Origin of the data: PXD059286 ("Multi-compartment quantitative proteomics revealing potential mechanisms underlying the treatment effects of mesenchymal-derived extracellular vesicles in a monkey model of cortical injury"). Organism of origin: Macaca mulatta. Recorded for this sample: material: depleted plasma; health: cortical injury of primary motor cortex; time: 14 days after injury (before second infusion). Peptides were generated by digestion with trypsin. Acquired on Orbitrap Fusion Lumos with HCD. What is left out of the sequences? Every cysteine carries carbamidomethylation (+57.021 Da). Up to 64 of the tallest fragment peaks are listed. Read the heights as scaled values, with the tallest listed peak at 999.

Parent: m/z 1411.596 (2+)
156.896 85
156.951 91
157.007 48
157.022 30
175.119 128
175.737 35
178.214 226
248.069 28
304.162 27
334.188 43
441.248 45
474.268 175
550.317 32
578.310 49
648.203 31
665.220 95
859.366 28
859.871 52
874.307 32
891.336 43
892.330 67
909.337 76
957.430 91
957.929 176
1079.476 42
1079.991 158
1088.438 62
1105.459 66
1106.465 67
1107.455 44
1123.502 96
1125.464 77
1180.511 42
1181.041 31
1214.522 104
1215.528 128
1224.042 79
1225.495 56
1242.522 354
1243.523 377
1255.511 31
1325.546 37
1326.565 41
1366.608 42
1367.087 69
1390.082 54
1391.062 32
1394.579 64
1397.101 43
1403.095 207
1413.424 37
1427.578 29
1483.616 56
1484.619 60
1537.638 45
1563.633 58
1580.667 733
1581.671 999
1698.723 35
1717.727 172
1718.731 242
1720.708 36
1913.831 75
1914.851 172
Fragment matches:
  1581.67 y14 M+1
  1580.67 y14
  1243.52 b11 M+1
  1242.52 b11
  1718.73 y15 M+1
  957.93 y17^2 M+1
  474.27 y4
  1717.73 y15
  175.12 y1
  1215.53 a11 M+1
  1214.52 a11
  665.22 b6
  957.43 y17^2
  1125.46 y9
  909.34 b8
  1913.83 y17
  1106.47 b10 M+1
  1105.46 b10
  1088.44 b10-NH3
  1484.62 y13 M+1
  1563.63 y14-NH3
  1225.50 b11-NH3
  1483.62 y13
  859.87 y15^2 M+1
  578.31 PFPVH internal
  441.25 PFPV internal
  1107.46 y9-H2O
  891.34 b8-H2O
  334.19 PVH internal
  1325.55 y11
  248.07 b2
  859.37 y15^2
  304.16 y2
Potential peptides:
1. SCESNSPFPVHPGTAECCTTEGLER [high, 90%]
PTMs: only the fixed ones; Calculated monoisotopic mass: 2821.1742 Da; Share of listed intensity explained: 70%; Bond coverage: 11 of 24; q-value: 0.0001; Source protein: Vitamin D-binding protein (GC, F6WR51); Stretches of unproven order: S1-C2, E3-S6, P7-F8, P9-V10, G13-T14, A15-E16, C17-E21, G22-L23